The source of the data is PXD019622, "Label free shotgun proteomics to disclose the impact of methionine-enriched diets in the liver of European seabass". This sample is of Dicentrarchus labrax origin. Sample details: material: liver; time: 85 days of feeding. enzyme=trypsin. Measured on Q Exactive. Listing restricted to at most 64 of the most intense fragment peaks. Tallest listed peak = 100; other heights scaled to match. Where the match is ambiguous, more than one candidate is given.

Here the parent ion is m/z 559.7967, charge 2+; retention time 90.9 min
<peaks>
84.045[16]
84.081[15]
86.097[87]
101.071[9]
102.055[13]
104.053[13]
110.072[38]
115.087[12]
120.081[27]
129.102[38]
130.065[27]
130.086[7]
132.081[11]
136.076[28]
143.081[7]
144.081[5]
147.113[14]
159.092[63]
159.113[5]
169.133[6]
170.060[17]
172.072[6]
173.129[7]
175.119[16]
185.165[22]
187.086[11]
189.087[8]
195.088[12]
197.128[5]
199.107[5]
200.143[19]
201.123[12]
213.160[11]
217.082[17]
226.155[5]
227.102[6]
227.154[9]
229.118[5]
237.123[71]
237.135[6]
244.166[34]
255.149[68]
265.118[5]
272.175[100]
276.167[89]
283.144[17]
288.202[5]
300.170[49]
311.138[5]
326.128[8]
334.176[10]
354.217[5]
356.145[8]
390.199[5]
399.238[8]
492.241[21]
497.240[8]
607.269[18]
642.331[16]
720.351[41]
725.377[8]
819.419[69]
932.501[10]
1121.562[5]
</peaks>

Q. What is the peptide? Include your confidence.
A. WLVLDTDTR (99%)

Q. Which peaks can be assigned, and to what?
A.
ion	m/z
a2	272.18
y2	276.17
immonium L/I	86.10
y7	819.42
immonium W	159.09
b2	300.17
y6	720.35
int. LV-CO	185.17
y4	492.24
y5	607.27
int. DT	217.08
y1	175.12
int. LD-CO	201.12
int. LV	213.16
y8	932.50
b3	399.24
int. DT-CO	189.09
int. LD	229.12

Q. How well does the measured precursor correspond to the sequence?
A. The calculated value is m/z 559.7957, and the resulting error is +1.9 ppm.